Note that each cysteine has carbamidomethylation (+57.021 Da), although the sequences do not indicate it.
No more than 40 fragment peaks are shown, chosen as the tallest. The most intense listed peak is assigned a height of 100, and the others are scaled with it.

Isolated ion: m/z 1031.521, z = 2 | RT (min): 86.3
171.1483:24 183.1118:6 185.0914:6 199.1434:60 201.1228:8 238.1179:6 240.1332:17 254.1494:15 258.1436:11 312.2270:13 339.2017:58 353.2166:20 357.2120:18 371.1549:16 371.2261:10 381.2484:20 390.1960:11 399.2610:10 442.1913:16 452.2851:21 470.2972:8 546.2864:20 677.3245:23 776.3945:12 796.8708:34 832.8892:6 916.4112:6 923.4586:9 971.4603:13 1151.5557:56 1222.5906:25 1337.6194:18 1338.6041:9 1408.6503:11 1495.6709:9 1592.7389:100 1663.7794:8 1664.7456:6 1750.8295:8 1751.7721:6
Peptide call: VVISAPSADAPMFVMGVNEK (99%)
Mods: none | Molecular formula: C91H148N22O28S2 | Monoisotopic mass: 2061.0275 Da | Organism: Marchantia polymorpha | Residues the ladder does not order: P11-M12, G16-V17, N18-K20
Annotated peaks:
m/z 1592.7389: y15
m/z 199.1434: b2
m/z 1151.5557: y10
m/z 796.8708: y15++
m/z 1222.5906: y11
m/z 171.1483: a2
m/z 677.3245: y6
m/z 452.2851: b5-H2O
m/z 546.2864: y5
m/z 381.2484: b4-H2O
m/z 1337.6194: y12
m/z 442.1913: internal PSADA
m/z 371.1549: internal PSAD
m/z 312.2270: b3
m/z 776.3945: y7
m/z 390.1960: y3
m/z 1408.6503: y13
m/z 258.1436: y2-H2O
m/z 399.2610: b4
m/z 371.2261: internal VISA
m/z 923.4586: y8
m/z 1495.6709: y14
m/z 1750.8295: y17
m/z 470.2972: b5
m/z 201.1228: internal IS
m/z 1663.7794: y16
m/z 183.1118: internal IS-H2O
m/z 185.0914: internal PS

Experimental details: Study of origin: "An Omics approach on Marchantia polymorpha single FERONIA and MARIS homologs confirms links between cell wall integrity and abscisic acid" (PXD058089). The sample was obtained from Marchantia polymorpha. Proteins were proteolysed with trypsin. Instrument: Q Exactive Plus, HCD.